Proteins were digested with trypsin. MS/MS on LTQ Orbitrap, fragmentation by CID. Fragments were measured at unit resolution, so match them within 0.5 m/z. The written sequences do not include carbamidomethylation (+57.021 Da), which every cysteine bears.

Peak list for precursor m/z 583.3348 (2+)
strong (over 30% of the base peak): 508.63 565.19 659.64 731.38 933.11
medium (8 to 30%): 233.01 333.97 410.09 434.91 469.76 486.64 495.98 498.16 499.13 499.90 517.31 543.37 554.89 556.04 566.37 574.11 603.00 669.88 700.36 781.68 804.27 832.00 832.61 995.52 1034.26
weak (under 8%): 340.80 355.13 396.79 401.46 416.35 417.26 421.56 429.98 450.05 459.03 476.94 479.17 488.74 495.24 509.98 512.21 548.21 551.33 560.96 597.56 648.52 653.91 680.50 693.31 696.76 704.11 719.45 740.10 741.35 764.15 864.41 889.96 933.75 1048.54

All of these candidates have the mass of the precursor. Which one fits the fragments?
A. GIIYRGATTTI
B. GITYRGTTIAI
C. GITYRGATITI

A fits best.

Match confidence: very high
Marked peaks:
- 233.01: y2
- 333.97: y3
- 434.91: y4
- 498.16: y9++
- 554.89: y10++
- 574.11: p-H2O++
- 603.00: b5
- 731.38: b7
- 804.27: a8
- 832.00: b8
- 933.11: b9
- 995.52: y9
- 1034.26: b10